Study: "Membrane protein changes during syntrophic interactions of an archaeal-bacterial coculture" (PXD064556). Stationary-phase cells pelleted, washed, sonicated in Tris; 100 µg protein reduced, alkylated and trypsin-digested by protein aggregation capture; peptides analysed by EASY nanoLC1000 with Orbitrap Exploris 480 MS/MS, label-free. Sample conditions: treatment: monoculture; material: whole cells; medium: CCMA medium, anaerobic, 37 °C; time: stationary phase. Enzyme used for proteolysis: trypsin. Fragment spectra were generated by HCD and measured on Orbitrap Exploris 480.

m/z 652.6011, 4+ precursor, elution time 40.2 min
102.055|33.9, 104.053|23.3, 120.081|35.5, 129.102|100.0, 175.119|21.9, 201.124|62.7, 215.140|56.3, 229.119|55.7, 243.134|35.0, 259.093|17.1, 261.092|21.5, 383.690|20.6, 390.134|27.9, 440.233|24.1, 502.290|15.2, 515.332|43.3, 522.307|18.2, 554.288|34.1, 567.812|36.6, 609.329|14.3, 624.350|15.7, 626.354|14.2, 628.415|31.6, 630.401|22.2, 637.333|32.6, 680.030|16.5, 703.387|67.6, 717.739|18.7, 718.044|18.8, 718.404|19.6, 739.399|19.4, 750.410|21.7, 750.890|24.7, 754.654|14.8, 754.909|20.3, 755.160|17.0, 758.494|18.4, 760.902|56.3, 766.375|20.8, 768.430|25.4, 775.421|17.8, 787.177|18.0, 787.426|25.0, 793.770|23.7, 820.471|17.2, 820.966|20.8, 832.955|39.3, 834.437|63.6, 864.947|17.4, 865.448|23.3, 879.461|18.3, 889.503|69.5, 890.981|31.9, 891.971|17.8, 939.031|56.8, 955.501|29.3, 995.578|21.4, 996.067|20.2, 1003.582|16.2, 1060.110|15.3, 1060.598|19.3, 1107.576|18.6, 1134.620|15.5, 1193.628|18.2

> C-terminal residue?
R = arginine.

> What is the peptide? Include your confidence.
1) VEMEEIVIETLKSNNLKDAYIR: high

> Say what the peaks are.
102.055 Imm-E, 104.053 Imm-M, 175.119 y1, 201.124 a2, 229.119 b2, 390.134 int(EME), 522.307 y4, 626.354 y16+++, 637.333 y5, 768.430 y13++, 793.770 y20+++, 832.955 y14++, 865.448 b15++, 889.503 y15++, 939.031 y16++, 995.578 y17++, 1060.110 y18++, 1193.628 y10

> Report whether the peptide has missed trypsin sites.
2 left uncut: after K12 and K17.

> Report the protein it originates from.
Branched-chain-amino-acid aminotransferase (ilvE, Q6M0Y6, Methanococcus maripaludis), residues 67 to 88.

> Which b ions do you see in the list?
b2 and b15.